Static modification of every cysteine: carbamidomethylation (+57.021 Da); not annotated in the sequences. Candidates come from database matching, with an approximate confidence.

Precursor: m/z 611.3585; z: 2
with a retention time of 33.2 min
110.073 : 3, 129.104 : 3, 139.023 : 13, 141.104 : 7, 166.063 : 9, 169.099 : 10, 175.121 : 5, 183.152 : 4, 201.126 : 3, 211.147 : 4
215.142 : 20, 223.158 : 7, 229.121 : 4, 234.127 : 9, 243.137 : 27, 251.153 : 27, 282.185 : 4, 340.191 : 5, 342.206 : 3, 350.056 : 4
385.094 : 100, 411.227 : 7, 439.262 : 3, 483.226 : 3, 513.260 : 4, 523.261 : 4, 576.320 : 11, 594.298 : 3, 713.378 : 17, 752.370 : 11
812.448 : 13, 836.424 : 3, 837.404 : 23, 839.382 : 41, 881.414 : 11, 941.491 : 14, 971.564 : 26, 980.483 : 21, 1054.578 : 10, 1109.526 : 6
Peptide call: LHPSVNQSIVK
Reliability: low, 60%
Close rivals: none found
What each peak is:
110.073 : 3 (immonium H), 129.104 : 3 (y1-H2O+), 139.023 : 13 (none), 141.104 : 7 (none), 166.063 : 9 (none), 169.099 : 10 (none), 175.121 : 5 (none), 183.152 : 4 (none), 201.126 : 3 (none), 211.147 : 4 (none)
215.142 : 20 (none), 223.158 : 7 (a2+), 229.121 : 4 (none), 234.127 : 9 (none), 243.137 : 27 (none), 251.153 : 27 (b2+), 282.185 : 4 (none), 340.191 : 5 (none), 342.206 : 3 (none), 350.056 : 4 (none)
385.094 : 100 (none), 411.227 : 7 (none), 439.262 : 3 (none), 483.226 : 3 (none), 513.260 : 4 (none), 523.261 : 4 (none), 576.320 : 11 (none), 594.298 : 3 (none), 713.378 : 17 (none), 752.370 : 11 (none)
812.448 : 13 (none), 836.424 : 3 (none), 837.404 : 23 (none), 839.382 : 41 (none), 881.414 : 11 (none), 941.491 : 14 (none), 971.564 : 26 (y9+), 980.483 : 21 (none), 1054.578 : 10 (none), 1109.526 : 6 (none)

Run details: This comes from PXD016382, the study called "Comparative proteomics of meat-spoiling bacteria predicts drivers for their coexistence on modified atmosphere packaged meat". Sample details: material: bacterial cells; medium: meat simulation medium; time: exponential growth phase. Digestion: trypsin. The instrument was Q Exactive HF-X, and the fragmentation method was HCD.